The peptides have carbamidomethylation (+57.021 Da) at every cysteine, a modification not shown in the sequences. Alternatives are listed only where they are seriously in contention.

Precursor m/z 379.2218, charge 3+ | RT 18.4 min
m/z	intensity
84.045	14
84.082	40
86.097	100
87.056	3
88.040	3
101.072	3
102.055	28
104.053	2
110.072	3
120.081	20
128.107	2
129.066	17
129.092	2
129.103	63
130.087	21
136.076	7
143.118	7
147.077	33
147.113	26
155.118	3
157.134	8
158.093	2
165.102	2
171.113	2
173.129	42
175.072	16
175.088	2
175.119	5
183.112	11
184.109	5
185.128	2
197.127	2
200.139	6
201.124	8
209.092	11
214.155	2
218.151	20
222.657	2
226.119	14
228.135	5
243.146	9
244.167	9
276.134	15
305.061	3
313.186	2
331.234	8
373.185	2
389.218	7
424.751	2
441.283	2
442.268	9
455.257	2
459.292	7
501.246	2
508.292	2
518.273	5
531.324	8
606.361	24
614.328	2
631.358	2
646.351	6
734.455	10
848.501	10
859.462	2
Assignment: SSINKFQIAK
Estimated confidence: 99%
Modifications: none
Monoisotopic mass: 1134.6397 Da
Intensity explained: 70%
Precursor neutral mass: 1134.644 Da
Stretches of unproven order: none
What each peak is:
84.045	14	Imm-Q-17
84.082	40	Imm-K-17
86.097	100	Imm-L/I
87.056	3	Imm-N
88.040	3	unassigned
101.072	3	Imm-Q
102.055	28	unassigned
104.053	2	unassigned
110.072	3	unassigned
120.081	20	Imm-F
128.107	2	unassigned
129.066	17	unassigned
129.092	2	unassigned
129.103	63	y_1-18
130.087	21	y_1-17
136.076	7	unassigned
143.118	7	unassigned
147.077	33	a_2
147.113	26	y_1
155.118	3	unassigned
157.134	8	int. IA-28
158.093	2	unassigned
165.102	2	unassigned
171.113	2	unassigned
173.129	42	unassigned
175.072	16	b_2
175.088	2	unassigned
175.119	5	unassigned
183.112	11	unassigned
184.109	5	unassigned
185.128	2	int. IA
197.127	2	unassigned
200.139	6	y_2-18
201.124	8	y_2-17
209.092	11	unassigned
214.155	2	unassigned
218.151	20	y_2
222.657	2	unassigned
226.119	14	unassigned
228.135	5	int. IN
243.146	9	int. NK
244.167	9	unassigned
276.134	15	int. FQ
305.061	3	unassigned
313.186	2	int. QIA
331.234	8	y_3
373.185	2	unassigned
389.218	7	int. FQI
424.751	2	y_7^2
441.283	2	y_4-18
442.268	9	y_4-17
455.257	2	unassigned
459.292	7	y_4
501.246	2	unassigned
508.292	2	unassigned
518.273	5	int. NKFQ
531.324	8	unassigned
606.361	24	y_5
614.328	2	unassigned
631.358	2	unassigned
646.351	6	unassigned
734.455	10	y_6
848.501	10	y_7
859.462	2	unassigned

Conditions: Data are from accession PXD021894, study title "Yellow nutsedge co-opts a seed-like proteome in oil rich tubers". Lipid droplet enriched and total cellular fractions were ethanol-precipitated, delipidated, solubilised in 5% SDS with 6 M urea, separated by SDS gel, digested with trypsin in-gel and cleaned on stage-tips; nanoLC-MS/MS on a Q Exactive HF. Conditions of this sample: organism: Cyperus esculentus var. sativus. Protease used: trypsin. Instrument and fragmentation method: Q Exactive HF, HCD.